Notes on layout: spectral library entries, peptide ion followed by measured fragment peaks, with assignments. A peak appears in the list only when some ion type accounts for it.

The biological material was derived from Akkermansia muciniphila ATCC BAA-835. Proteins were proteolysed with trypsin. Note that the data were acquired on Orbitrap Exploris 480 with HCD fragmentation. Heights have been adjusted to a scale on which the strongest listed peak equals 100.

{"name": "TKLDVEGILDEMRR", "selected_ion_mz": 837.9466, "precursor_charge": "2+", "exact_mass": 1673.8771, "peak_list": [
  {"moz": 112.087, "relInt": 3, "ann": "imm(R-NH3)"},
  {"moz": 157.109, "relInt": 2, "ann": "y1-H2O"},
  {"moz": 175.119, "relInt": 31, "ann": "y1"},
  {"moz": 212.138, "relInt": 3, "ann": "b2-H2O"},
  {"moz": 230.149, "relInt": 13, "ann": "b2"},
  {"moz": 325.223, "relInt": 4, "ann": "b3-H2O"},
  {"moz": 343.233, "relInt": 8, "ann": "b3"},
  {"moz": 458.261, "relInt": 13, "ann": "b4"},
  {"moz": 462.258, "relInt": 9, "ann": "y3"},
  {"moz": 495.264, "relInt": 9, "ann": "y8 2+"},
  {"moz": 557.330, "relInt": 6, "ann": "b5"},
  {"moz": 559.787, "relInt": 5, "ann": "y9 2+"},
  {"moz": 573.287, "relInt": 5, "ann": "y4-H2O"},
  {"moz": 574.272, "relInt": 3, "ann": "y4-NH3"},
  {"moz": 591.303, "relInt": 49, "ann": "y4"},
  {"moz": 609.318, "relInt": 100, "ann": "y10 2+"},
  {"moz": 666.830, "relInt": 12, "ann": "y11 2+"},
  {"moz": 668.359, "relInt": 2, "ann": "b6-H2O"},
  {"moz": 686.375, "relInt": 13, "ann": "b6"},
  {"moz": 689.298, "relInt": 5, "ann": "y5-NH3"},
  {"moz": 706.334, "relInt": 7, "ann": "y5"},
  {"moz": 723.373, "relInt": 20, "ann": "y12 2+"},
  {"moz": 743.387, "relInt": 3, "ann": "b7"},
  {"moz": 778.909, "relInt": 3, "ann": "y13-NH3 2+"},
  {"moz": 787.422, "relInt": 7, "ann": "y13 2+"},
  {"moz": 802.395, "relInt": 7, "ann": "y6-NH3"},
  {"moz": 819.417, "relInt": 7, "ann": "y6"},
  {"moz": 828.941, "relInt": 39, "ann": "p-H2O 2+"},
  {"moz": 829.434, "relInt": 63, "ann": "p-NH3 2+"},
  {"moz": 856.478, "relInt": 9, "ann": "b8"},
  {"moz": 932.495, "relInt": 3, "ann": "y7"},
  {"moz": 969.560, "relInt": 5, "ann": "b9"},
  {"moz": 971.511, "relInt": 5, "ann": "y8-H2O"},
  {"moz": 972.491, "relInt": 10, "ann": "y8-NH3"},
  {"moz": 989.520, "relInt": 24, "ann": "y8"},
  {"moz": 1066.573, "relInt": 2, "ann": "b10-H2O"},
  {"moz": 1084.586, "relInt": 34, "ann": "b10"},
  {"moz": 1100.550, "relInt": 4, "ann": "y9-H2O"},
  {"moz": 1101.540, "relInt": 10, "ann": "y9-NH3"},
  {"moz": 1118.564, "relInt": 8, "ann": "y9"},
  {"moz": 1200.612, "relInt": 5, "ann": "y10-NH3"},
  {"moz": 1213.630, "relInt": 5, "ann": "b11"},
  {"moz": 1217.637, "relInt": 9, "ann": "y10"},
  {"moz": 1315.624, "relInt": 7, "ann": "y11-NH3"},
  {"moz": 1332.658, "relInt": 7, "ann": "y11"},
  {"moz": 1428.712, "relInt": 8, "ann": "y12-NH3"},
  {"moz": 1445.742, "relInt": 4, "ann": "y12"},
  {"moz": 1500.772, "relInt": 15, "ann": "b13"}
]}
ID confidence: near certain

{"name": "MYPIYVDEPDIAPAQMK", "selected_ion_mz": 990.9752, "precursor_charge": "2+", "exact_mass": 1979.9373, "peak_list": [
  {"moz": 104.053, "relInt": 5, "ann": "imm(M)"},
  {"moz": 129.102, "relInt": 9, "ann": "y1-H2O"},
  {"moz": 136.075, "relInt": 9, "ann": "imm(Y)"},
  {"moz": 147.113, "relInt": 3, "ann": "y1"},
  {"moz": 183.149, "relInt": 54, "ann": "internal PI-CO"},
  {"moz": 211.144, "relInt": 46, "ann": "internal PI"},
  {"moz": 235.144, "relInt": 6, "ann": "internal YV-CO"},
  {"moz": 261.124, "relInt": 3, "ann": "y2-NH3"},
  {"moz": 263.140, "relInt": 3, "ann": "internal YV"},
  {"moz": 267.116, "relInt": 34, "ann": "a2"},
  {"moz": 277.156, "relInt": 3, "ann": "internal IY"},
  {"moz": 278.153, "relInt": 7, "ann": "y2"},
  {"moz": 295.111, "relInt": 30, "ann": "b2"},
  {"moz": 297.155, "relInt": 10, "ann": "internal PAQ"},
  {"moz": 368.193, "relInt": 2, "ann": "internal APAQ"},
  {"moz": 374.207, "relInt": 55, "ann": "internal YPI"},
  {"moz": 378.165, "relInt": 5, "ann": "internal YVD"},
  {"moz": 388.203, "relInt": 3, "ann": "y3-H2O"},
  {"moz": 389.188, "relInt": 3, "ann": "y3-NH3"},
  {"moz": 392.164, "relInt": 24, "ann": "b3"},
  {"moz": 397.209, "relInt": 3, "ann": "internal PDIA"},
  {"moz": 406.213, "relInt": 5, "ann": "y3"},
  {"moz": 428.194, "relInt": 5, "ann": "internal PAQM"},
  {"moz": 473.274, "relInt": 18, "ann": "internal PIYV"},
  {"moz": 477.252, "relInt": 11, "ann": "y4"},
  {"moz": 485.755, "relInt": 3, "ann": "y9 2+"},
  {"moz": 505.247, "relInt": 17, "ann": "b4"},
  {"moz": 507.208, "relInt": 5, "ann": "internal YVDE"},
  {"moz": 537.270, "relInt": 3, "ann": "internal YPIY"},
  {"moz": 557.275, "relInt": 4, "ann": "y5-NH3"},
  {"moz": 574.301, "relInt": 100, "ann": "y5"},
  {"moz": 588.302, "relInt": 22, "ann": "internal PIYVD"},
  {"moz": 640.312, "relInt": 7, "ann": "a5"},
  {"moz": 645.339, "relInt": 33, "ann": "y6"},
  {"moz": 668.309, "relInt": 10, "ann": "b5"},
  {"moz": 717.346, "relInt": 16, "ann": "internal PIYVDE"},
  {"moz": 738.853, "relInt": 3, "ann": "y13 2+"},
  {"moz": 758.423, "relInt": 15, "ann": "y7"},
  {"moz": 767.379, "relInt": 6, "ann": "b6"},
  {"moz": 834.920, "relInt": 3, "ann": "y15-H2O 2+"},
  {"moz": 843.924, "relInt": 28, "ann": "y15 2+"},
  {"moz": 873.446, "relInt": 5, "ann": "y8"},
  {"moz": 925.457, "relInt": 5, "ann": "y16 2+"},
  {"moz": 953.479, "relInt": 3, "ann": "y9-NH3"},
  {"moz": 970.502, "relInt": 95, "ann": "y9"},
  {"moz": 1011.449, "relInt": 3, "ann": "b8"},
  {"moz": 1081.529, "relInt": 9, "ann": "y10-H2O"},
  {"moz": 1099.546, "relInt": 25, "ann": "y10"},
  {"moz": 1214.573, "relInt": 67, "ann": "y11"},
  {"moz": 1313.638, "relInt": 47, "ann": "y12"},
  {"moz": 1476.704, "relInt": 47, "ann": "y13"},
  {"moz": 1686.852, "relInt": 8, "ann": "y15"}
]}
ID confidence: near certain

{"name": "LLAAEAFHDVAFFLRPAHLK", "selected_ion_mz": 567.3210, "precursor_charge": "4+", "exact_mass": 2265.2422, "peak_list": [
  {"moz": 102.055, "relInt": 7, "ann": "imm(E)"},
  {"moz": 110.071, "relInt": 24, "ann": "imm(H)"},
  {"moz": 115.087, "relInt": 14, "ann": "internal AA-CO"},
  {"moz": 120.081, "relInt": 12, "ann": "imm(F)"},
  {"moz": 129.102, "relInt": 17, "ann": "y1-H2O"},
  {"moz": 130.086, "relInt": 11, "ann": "y1-NH3"},
  {"moz": 143.081, "relInt": 20, "ann": "internal AA"},
  {"moz": 147.113, "relInt": 21, "ann": "y1"},
  {"moz": 157.134, "relInt": 10, "ann": "internal LA-CO"},
  {"moz": 173.093, "relInt": 5, "ann": "internal AE-CO"},
  {"moz": 185.128, "relInt": 12, "ann": "internal LA"},
  {"moz": 199.180, "relInt": 100, "ann": "a2"},
  {"moz": 201.087, "relInt": 10, "ann": "internal AE"},
  {"moz": 227.175, "relInt": 35, "ann": "b2"},
  {"moz": 242.186, "relInt": 3, "ann": "y2-H2O"},
  {"moz": 253.093, "relInt": 7, "ann": "internal HD"},
  {"moz": 260.197, "relInt": 17, "ann": "y2"},
  {"moz": 272.124, "relInt": 22, "ann": "internal AAE"},
  {"moz": 285.135, "relInt": 5, "ann": "internal FH"},
  {"moz": 298.212, "relInt": 3, "ann": "b3"},
  {"moz": 343.161, "relInt": 16, "ann": "internal AAEA"},
  {"moz": 400.163, "relInt": 3, "ann": "internal FHD"},
  {"moz": 517.625, "relInt": 16, "ann": "y13 3+"},
  {"moz": 564.837, "relInt": 4, "ann": "y9 2+"},
  {"moz": 565.345, "relInt": 11, "ann": "y5"},
  {"moz": 590.325, "relInt": 22, "ann": "y15 3+"},
  {"moz": 600.358, "relInt": 5, "ann": "y10 2+"},
  {"moz": 633.342, "relInt": 15, "ann": "y16 3+"},
  {"moz": 633.675, "relInt": 19, "ann": "y16 3+ isotope"},
  {"moz": 649.888, "relInt": 9, "ann": "y11 2+"},
  {"moz": 657.021, "relInt": 27, "ann": "y17 3+"},
  {"moz": 680.700, "relInt": 88, "ann": "y18 3+"},
  {"moz": 707.405, "relInt": 29, "ann": "y12 2+"},
  {"moz": 718.394, "relInt": 14, "ann": "y19 3+"},
  {"moz": 721.444, "relInt": 5, "ann": "y6"},
  {"moz": 767.424, "relInt": 3, "ann": "y13-NH3 2+"},
  {"moz": 775.934, "relInt": 45, "ann": "y13 2+"},
  {"moz": 834.529, "relInt": 3, "ann": "y7"},
  {"moz": 849.468, "relInt": 24, "ann": "y14 2+"},
  {"moz": 876.476, "relInt": 7, "ann": "y15-NH3 2+"},
  {"moz": 884.987, "relInt": 19, "ann": "y15 2+"},
  {"moz": 940.511, "relInt": 5, "ann": "y16-H2O 2+"},
  {"moz": 949.504, "relInt": 16, "ann": "y16 2+"},
  {"moz": 981.598, "relInt": 6, "ann": "y8"},
  {"moz": 985.030, "relInt": 8, "ann": "y17 2+"},
  {"moz": 985.526, "relInt": 11, "ann": "y17 2+ isotope"},
  {"moz": 1128.668, "relInt": 7, "ann": "y9"},
  {"moz": 1199.706, "relInt": 7, "ann": "y10"},
  {"moz": 1298.780, "relInt": 4, "ann": "y11"},
  {"moz": 1413.804, "relInt": 6, "ann": "y12"}
]}
ID confidence: near certain

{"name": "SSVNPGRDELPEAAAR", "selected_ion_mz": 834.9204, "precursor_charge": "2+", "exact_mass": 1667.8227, "peak_list": [
  {"moz": 157.108, "relInt": 4, "ann": "y1-H2O"},
  {"moz": 158.092, "relInt": 9, "ann": "y1-NH3"},
  {"moz": 175.072, "relInt": 9, "ann": "b2"},
  {"moz": 175.119, "relInt": 68, "ann": "y1"},
  {"moz": 214.119, "relInt": 11, "ann": "internal VN"},
  {"moz": 227.103, "relInt": 7, "ann": "internal PE"},
  {"moz": 229.128, "relInt": 8, "ann": "y2-NH3"},
  {"moz": 246.155, "relInt": 6, "ann": "y2"},
  {"moz": 256.129, "relInt": 22, "ann": "b3-H2O"},
  {"moz": 274.140, "relInt": 8, "ann": "b3"},
  {"moz": 298.141, "relInt": 18, "ann": "internal PEA"},
  {"moz": 300.167, "relInt": 10, "ann": "y3-NH3"},
  {"moz": 317.189, "relInt": 6, "ann": "y3"},
  {"moz": 369.179, "relInt": 5, "ann": "internal PEAA"},
  {"moz": 371.206, "relInt": 9, "ann": "y4-NH3"},
  {"moz": 388.182, "relInt": 9, "ann": "b4"},
  {"moz": 388.231, "relInt": 84, "ann": "y4"},
  {"moz": 528.256, "relInt": 5, "ann": "b10 2+"},
  {"moz": 555.781, "relInt": 5, "ann": "y10-NH3 2+"},
  {"moz": 597.294, "relInt": 22, "ann": "y6-NH3"},
  {"moz": 614.322, "relInt": 48, "ann": "y6"},
  {"moz": 632.819, "relInt": 48, "ann": "y12-NH3 2+"},
  {"moz": 641.331, "relInt": 68, "ann": "y12 2+"},
  {"moz": 676.828, "relInt": 11, "ann": "b13 2+"},
  {"moz": 681.327, "relInt": 12, "ann": "b7-NH3"},
  {"moz": 689.836, "relInt": 34, "ann": "y13-NH3 2+"},
  {"moz": 698.354, "relInt": 33, "ann": "b7"},
  {"moz": 712.343, "relInt": 12, "ann": "b14 2+"},
  {"moz": 727.407, "relInt": 54, "ann": "y7"},
  {"moz": 813.386, "relInt": 55, "ann": "b8"},
  {"moz": 825.917, "relInt": 100, "ann": "p-H2O 2+"},
  {"moz": 856.451, "relInt": 61, "ann": "y8"},
  {"moz": 942.430, "relInt": 49, "ann": "b9"},
  {"moz": 953.474, "relInt": 12, "ann": "y9-H2O"},
  {"moz": 971.483, "relInt": 32, "ann": "y9"},
  {"moz": 1038.484, "relInt": 5, "ann": "b10-NH3"},
  {"moz": 1055.510, "relInt": 62, "ann": "b10"},
  {"moz": 1167.581, "relInt": 11, "ann": "y11-NH3"},
  {"moz": 1253.611, "relInt": 12, "ann": "a12"},
  {"moz": 1264.627, "relInt": 64, "ann": "y12-NH3"},
  {"moz": 1281.608, "relInt": 74, "ann": "b12"},
  {"moz": 1352.643, "relInt": 13, "ann": "b13"},
  {"moz": 1378.684, "relInt": 10, "ann": "y13-NH3"},
  {"moz": 1423.697, "relInt": 15, "ann": "b14"},
  {"moz": 1466.729, "relInt": 15, "ann": "a15"},
  {"moz": 1494.717, "relInt": 43, "ann": "b15"}
]}
ID confidence: near certain

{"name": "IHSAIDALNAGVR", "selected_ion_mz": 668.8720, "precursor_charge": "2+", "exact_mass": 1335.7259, "peak_list": [
  {"moz": 110.071, "relInt": 15, "ann": "imm(H)"},
  {"moz": 175.119, "relInt": 4, "ann": "y1"},
  {"moz": 223.155, "relInt": 10, "ann": "a2"},
  {"moz": 225.098, "relInt": 6, "ann": "internal HS"},
  {"moz": 251.150, "relInt": 48, "ann": "b2"},
  {"moz": 296.135, "relInt": 2, "ann": "internal HSA"},
  {"moz": 320.172, "relInt": 4, "ann": "b3-H2O"},
  {"moz": 338.182, "relInt": 10, "ann": "b3"},
  {"moz": 381.225, "relInt": 1, "ann": "a4"},
  {"moz": 391.208, "relInt": 5, "ann": "b4-H2O"},
  {"moz": 402.247, "relInt": 1, "ann": "y4"},
  {"moz": 409.219, "relInt": 6, "ann": "b4"},
  {"moz": 494.307, "relInt": 1, "ann": "a5"},
  {"moz": 516.289, "relInt": 3, "ann": "y5"},
  {"moz": 522.304, "relInt": 3, "ann": "b5"},
  {"moz": 603.322, "relInt": 18, "ann": "y12-H2O 2+"},
  {"moz": 612.328, "relInt": 32, "ann": "y12 2+"},
  {"moz": 629.374, "relInt": 3, "ann": "y6"},
  {"moz": 637.331, "relInt": 1, "ann": "b6"},
  {"moz": 659.868, "relInt": 16, "ann": "p-H2O 2+"},
  {"moz": 660.358, "relInt": 9, "ann": "p-NH3 2+"},
  {"moz": 700.410, "relInt": 16, "ann": "y7"},
  {"moz": 708.369, "relInt": 2, "ann": "b7"},
  {"moz": 815.436, "relInt": 21, "ann": "y8"},
  {"moz": 928.521, "relInt": 17, "ann": "y9"},
  {"moz": 999.558, "relInt": 27, "ann": "y10"},
  {"moz": 1068.578, "relInt": 8, "ann": "y11-H2O"},
  {"moz": 1086.589, "relInt": 100, "ann": "y11"},
  {"moz": 1223.650, "relInt": 1, "ann": "y12"}
]}
ID confidence: near certain